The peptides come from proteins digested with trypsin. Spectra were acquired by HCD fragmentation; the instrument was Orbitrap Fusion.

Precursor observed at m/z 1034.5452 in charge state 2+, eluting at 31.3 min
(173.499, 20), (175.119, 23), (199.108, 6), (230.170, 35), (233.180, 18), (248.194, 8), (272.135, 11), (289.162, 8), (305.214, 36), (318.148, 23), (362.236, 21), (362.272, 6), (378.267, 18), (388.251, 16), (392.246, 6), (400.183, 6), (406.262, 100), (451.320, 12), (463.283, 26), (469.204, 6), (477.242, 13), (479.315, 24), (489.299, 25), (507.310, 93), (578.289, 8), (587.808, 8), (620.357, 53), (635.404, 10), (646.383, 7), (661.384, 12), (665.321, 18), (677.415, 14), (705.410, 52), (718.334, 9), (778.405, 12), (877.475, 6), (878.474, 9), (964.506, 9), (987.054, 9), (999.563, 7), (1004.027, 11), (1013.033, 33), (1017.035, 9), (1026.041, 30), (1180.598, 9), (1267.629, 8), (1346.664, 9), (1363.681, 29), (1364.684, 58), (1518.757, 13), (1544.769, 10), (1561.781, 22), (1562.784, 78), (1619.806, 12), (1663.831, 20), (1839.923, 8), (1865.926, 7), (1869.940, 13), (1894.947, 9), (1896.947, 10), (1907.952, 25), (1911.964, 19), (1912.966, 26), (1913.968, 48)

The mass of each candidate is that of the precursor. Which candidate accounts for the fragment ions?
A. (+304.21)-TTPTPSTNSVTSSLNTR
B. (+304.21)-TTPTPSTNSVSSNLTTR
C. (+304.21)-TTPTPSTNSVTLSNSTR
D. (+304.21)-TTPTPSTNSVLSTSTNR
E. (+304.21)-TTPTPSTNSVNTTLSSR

Chosen: D ((+304.21)-TTPTPSTNSVLSTSTNR).

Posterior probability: 0.99
Annotation: 175.119 (y1); 289.162 (y2); 477.242 (y4); 578.289 (y5); 665.321 (y6); 778.405 (y7); 877.475 (y8); 964.506 (y9); 1363.681 (y13); 1561.781 (y15); 406.262 (b1); 507.310 (b2); 705.410 (b4); 272.135 (y2-NH3); 1346.664 (y13-NH3); 1544.769 (y15-NH3); 489.299 (b2-H2O); 378.267 (a1); 479.315 (a2); 677.415 (a4); 1026.041 (p-NH3++); 400.183 (int PSTN); 305.214 (whole tag)